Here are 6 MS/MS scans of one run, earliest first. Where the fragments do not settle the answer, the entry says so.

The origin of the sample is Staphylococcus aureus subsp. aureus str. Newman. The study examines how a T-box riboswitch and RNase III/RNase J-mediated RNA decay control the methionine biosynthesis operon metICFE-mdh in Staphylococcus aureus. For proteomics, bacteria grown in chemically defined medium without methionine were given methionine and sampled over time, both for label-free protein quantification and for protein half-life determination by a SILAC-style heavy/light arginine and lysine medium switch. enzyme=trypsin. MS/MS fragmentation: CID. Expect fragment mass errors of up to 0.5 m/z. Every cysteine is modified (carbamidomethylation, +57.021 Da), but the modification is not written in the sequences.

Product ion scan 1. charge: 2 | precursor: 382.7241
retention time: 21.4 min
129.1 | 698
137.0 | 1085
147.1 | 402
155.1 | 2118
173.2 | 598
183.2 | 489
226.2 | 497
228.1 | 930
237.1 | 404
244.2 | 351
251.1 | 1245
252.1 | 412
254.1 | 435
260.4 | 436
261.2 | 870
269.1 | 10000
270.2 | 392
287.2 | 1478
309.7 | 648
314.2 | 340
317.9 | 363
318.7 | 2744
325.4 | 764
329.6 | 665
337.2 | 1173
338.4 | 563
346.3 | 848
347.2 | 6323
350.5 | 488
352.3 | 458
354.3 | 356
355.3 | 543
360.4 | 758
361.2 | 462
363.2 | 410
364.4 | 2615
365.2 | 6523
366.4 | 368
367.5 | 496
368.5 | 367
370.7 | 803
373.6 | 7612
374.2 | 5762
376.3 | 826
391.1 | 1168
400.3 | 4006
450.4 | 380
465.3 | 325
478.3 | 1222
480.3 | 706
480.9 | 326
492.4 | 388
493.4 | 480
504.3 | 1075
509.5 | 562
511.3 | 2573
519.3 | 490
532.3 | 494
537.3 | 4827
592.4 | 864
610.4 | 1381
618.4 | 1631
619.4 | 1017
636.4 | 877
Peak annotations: none
Sequence: no confident match

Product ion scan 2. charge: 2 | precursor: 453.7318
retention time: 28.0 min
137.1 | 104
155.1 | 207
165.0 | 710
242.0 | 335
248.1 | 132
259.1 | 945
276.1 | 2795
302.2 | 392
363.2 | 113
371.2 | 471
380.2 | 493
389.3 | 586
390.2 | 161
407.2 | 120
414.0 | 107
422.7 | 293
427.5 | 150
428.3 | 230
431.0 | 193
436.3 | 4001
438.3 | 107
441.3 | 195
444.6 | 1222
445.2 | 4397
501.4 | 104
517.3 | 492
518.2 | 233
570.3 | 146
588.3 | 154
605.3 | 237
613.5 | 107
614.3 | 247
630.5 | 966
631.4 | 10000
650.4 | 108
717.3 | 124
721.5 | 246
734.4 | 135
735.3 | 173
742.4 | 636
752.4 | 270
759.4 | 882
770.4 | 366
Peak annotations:
  155.1 y1 +K[Label:13C(6)15N(2)]
  302.2 y2 +F
  389.3 y3 +S
  517.3 y4 +Q
  631.4 y5 +N
  759.4 y6 +Q
  380.2 y6 2+
  276.1 b2 +FQ
  518.2 b4 +NQ
  605.3 b5 +S
  752.4 b6 +F
  614.3 y5-NH3
  742.4 y6-NH3
  259.1 b2-NH3 or y4 2+
  444.6 precursor-H2O 2+
Sequence: FQNQSFK[Label:13C(6)15N(2)], probability 0.99
Bonds covered: 6 of 6 | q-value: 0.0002 | Species: Staphylococcus aureus

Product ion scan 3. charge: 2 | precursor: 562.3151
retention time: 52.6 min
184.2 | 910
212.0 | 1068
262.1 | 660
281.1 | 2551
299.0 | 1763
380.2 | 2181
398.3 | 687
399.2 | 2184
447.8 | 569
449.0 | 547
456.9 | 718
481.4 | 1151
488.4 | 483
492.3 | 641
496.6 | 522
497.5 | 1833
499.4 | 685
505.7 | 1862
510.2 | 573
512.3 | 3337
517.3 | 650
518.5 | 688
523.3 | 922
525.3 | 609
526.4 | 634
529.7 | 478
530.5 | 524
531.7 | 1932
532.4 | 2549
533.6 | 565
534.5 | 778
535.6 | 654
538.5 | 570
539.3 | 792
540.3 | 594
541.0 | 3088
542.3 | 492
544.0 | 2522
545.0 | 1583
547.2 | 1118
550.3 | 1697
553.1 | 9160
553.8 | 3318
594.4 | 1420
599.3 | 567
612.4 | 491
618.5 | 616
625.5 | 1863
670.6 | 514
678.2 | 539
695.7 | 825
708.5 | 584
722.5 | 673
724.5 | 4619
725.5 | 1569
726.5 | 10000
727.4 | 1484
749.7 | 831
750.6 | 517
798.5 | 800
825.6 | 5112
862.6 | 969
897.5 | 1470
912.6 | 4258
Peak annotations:
  262.1 y2 +SR
  399.2 y3 +H
  512.3 y4 +L
  625.5 y5 +I
  726.5 y6 +T
  825.6 y7 +V
  912.6 y8 +S
  456.9 y8 2+
  492.3 y9 2+ +A
  212.0 b2 +[Delta:H(2)C(2)]-NA
  299.0 b3 +S
  398.3 b4 +V
  499.4 b5 +T
  612.4 b6 +I
  725.5 b7 +L
  862.6 b8 +H
  281.1 b3-H2O
  380.2 b4-H2O
  481.4 b5-H2O
  594.4 b6-H2O
  184.2 a2
  553.1 precursor-H2O 2+
  727.4 y6 iso1
Sequence: [Delta:H(2)C(2)]-NASVTILHSR, probability 0.85; alternatively other, probability 0.15
Bonds covered: 8 of 9 | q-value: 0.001 | Species: Staphylococcus aureus

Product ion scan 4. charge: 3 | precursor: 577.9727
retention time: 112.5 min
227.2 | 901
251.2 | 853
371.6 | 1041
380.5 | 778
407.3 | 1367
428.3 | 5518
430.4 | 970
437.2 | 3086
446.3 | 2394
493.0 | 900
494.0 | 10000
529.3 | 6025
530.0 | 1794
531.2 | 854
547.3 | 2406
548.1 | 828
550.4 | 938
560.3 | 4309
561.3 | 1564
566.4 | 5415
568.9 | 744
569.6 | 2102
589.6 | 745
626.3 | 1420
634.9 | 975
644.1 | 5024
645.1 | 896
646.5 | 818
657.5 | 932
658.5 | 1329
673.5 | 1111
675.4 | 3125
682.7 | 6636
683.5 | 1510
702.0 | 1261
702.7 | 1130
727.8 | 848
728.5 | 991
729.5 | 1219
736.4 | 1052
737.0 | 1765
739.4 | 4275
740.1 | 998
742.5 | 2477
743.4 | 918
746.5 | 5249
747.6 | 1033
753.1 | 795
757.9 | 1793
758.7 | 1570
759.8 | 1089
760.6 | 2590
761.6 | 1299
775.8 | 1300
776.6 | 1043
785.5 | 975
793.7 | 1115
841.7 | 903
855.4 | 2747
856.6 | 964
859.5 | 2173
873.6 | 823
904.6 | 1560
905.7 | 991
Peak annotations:
  446.3 y4
  547.3 y5 +T
  675.4 y6 +Q
  746.5 y7 +A
  859.5 y8 +L
  430.4 y8 2+
  682.7 y13 2+
  740.1 y14 2+ +N
  380.5 b8 2+
  437.2 b9 2+ +L
  494.0 b10 2+ +L
  529.3 b11 2+ +A
  644.1 b13 2+ +QT
  736.4 b15 2+ +NA
  793.7 b16 2+ +N
  728.5 y7-H2O
  742.5 b8-H2O
  428.3 y4-H2O or b9-H2O 2+
  548.1 y5 iso1
  743.4 b8-H2O iso1
  747.6 y7 iso1
Sequence: [Delta:H(2)C(2)]-VAGNYAASLLAQTNANK, probability 0.65; alternatively other, probability 0.35

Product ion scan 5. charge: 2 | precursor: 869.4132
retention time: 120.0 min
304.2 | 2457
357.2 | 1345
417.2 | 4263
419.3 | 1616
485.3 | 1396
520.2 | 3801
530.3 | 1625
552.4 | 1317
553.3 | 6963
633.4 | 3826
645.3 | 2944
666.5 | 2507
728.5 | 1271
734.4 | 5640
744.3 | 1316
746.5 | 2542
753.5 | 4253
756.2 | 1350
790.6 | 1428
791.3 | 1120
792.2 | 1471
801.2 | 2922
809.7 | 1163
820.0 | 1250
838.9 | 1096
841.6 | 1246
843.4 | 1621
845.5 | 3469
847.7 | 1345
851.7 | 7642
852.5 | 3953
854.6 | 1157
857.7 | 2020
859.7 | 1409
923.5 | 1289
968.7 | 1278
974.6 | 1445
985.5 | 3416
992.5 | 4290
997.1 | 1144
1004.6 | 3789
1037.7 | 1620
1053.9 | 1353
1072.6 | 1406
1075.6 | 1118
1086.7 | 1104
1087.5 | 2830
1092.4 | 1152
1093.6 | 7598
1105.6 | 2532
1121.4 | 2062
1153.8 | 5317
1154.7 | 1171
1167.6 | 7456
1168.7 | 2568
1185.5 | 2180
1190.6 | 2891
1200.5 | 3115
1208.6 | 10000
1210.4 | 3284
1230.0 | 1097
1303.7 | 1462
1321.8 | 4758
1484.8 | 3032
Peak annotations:
  304.2 y2 +ER
  419.3 y3 +D
  520.2 y4 +T
  633.4 y5 +L
  734.4 y6 +T
  992.5 y8 +EE
  1093.6 y9 +T
  1208.6 y10 +D
  1321.8 y11 +L
  1484.8 y12 +Y
  417.2 b3 +[Delta:H(2)C(2)]-LNY
  530.3 b4 +L
  645.3 b5 +D
  746.5 b6 +T
  1004.6 b8 +EE
  1105.6 b9 +T
  1075.6 y9-H2O
  728.5 b6-H2O
  1087.5 b9-H2O
  1190.6 y10-H2O or a10
Sequence: [Delta:H(2)C(2)]-LNYLDTEETLTDER, probability 0.85; alternatively other, probability 0.15
Bonds covered: 10 of 13 | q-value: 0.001

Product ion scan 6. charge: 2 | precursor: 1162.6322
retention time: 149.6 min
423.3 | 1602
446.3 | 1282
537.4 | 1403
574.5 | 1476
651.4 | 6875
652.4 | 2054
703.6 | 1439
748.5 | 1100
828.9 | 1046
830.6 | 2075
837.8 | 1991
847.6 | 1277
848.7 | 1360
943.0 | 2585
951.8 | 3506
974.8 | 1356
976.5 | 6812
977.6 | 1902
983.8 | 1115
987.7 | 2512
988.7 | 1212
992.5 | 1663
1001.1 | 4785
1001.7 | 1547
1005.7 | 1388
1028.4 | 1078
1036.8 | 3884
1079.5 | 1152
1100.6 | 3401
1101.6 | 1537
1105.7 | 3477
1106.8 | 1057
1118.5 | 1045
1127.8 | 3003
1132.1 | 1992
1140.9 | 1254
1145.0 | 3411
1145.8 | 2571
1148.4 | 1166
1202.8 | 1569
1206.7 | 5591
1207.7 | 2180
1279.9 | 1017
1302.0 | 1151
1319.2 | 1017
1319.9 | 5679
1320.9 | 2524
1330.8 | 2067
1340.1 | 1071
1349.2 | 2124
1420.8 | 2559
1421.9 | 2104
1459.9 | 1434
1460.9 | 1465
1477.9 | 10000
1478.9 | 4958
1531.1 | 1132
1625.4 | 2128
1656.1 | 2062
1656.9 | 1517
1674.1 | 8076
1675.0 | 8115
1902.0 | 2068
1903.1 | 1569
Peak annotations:
  446.3 y4
  574.5 y5 +Q
  703.6 y6 +E
  976.5 y8 +CL
  1105.7 y9 +E
  1206.7 y10 +T
  1319.9 y11 +L
  1420.8 y12 +T
  1477.9 y13 +G
  1674.1 y15 +PV
  837.8 y15 2+
  1902.0 y18 +GGN
  951.8 y18 2+
  1001.1 y19 2+ +V
  1036.8 y20 2+ +A
  423.3 b4
  537.4 b6 +GG
  651.4 b7 +N
  748.5 b8 +P
  847.6 b9 +V
  1005.7 b11 +GT
  1459.9 y13-H2O
  1460.9 y13-NH3
  1656.1 y15-H2O
  830.6 b9-NH3
  987.7 b11-H2O
  1202.8 b13-NH3
  1330.8 b14-H2O
  652.4 b7 iso1
  977.6 y8 iso1
  1106.8 y9 iso1
  1207.7 y10 iso1
  1320.9 y11 iso1
  1421.9 y12 iso1
  1478.9 y13 iso1
  1656.9 y15-H2O iso1
  1675.0 y15 iso1
  1903.1 y18 iso1
Sequence: [Delta:H(2)C(2)]-ILAVGGNPVGTLTECLEQSIVK, probability 0.75; alternatively other, probability 0.25